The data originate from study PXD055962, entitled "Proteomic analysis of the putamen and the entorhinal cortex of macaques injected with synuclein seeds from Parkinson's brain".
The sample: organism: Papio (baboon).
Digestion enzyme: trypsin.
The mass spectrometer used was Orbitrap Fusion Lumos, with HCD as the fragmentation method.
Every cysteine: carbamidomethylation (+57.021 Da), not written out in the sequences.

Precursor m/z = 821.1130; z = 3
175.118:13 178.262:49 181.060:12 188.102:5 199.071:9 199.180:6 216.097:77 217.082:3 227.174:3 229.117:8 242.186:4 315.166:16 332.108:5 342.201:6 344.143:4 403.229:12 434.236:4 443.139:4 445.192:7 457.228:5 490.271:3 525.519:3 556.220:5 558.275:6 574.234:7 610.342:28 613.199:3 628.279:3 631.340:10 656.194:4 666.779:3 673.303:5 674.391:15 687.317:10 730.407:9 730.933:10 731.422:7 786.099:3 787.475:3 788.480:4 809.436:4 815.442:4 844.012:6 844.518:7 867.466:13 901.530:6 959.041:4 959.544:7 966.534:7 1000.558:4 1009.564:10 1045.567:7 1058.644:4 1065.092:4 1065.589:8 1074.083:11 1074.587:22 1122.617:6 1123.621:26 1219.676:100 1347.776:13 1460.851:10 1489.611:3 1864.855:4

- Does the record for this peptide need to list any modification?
  No.

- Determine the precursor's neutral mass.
  Mass (neutral) 2460.317 Da, computed as (m/z − 1.00728) × 3.

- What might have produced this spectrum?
  SQVETDDLILKPGVVHVIDIDR (99%)

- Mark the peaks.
  175.118 -> y1, 188.102 -> a2, 199.071 -> b2-NH3, 199.180 -> internal LI-CO, 216.097 -> b2, 217.082 -> internal TD, 227.174 -> internal LI, 229.117 -> internal VE, 242.186 -> internal LK, 315.166 -> b3, 332.108 -> internal TDD, 342.201 -> internal DLI, 344.143 -> internal DDL, 403.229 -> y3, 434.236 -> y7(2+), 445.192 -> internal VETD, 457.228 -> internal DDLI, 610.342 -> y11(2+), 631.340 -> y5, 674.391 -> y12(2+), 730.407 -> y6, 730.933 -> y13(2+), 787.475 -> y14(2+), 815.442 -> precursor-NH3(3+), 844.012 -> y15(2+), 844.518 -> y15(2+)+i, 867.466 -> y7, 901.530 -> y16(2+), 959.041 -> y17(2+), 959.544 -> y17(2+)+i, 966.534 -> y8, 1000.558 -> y18-H2O(2+), 1009.564 -> y18(2+), 1074.083 -> y19(2+), 1074.587 -> y19(2+)+i, 1122.617 -> y10, 1123.621 -> y20(2+), 1219.676 -> y11, 1347.776 -> y12, 1460.851 -> y13

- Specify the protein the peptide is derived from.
  Aquaporin-4 (CHST9, A0A2I3MT76, Papio anubis), residues 288 to 309.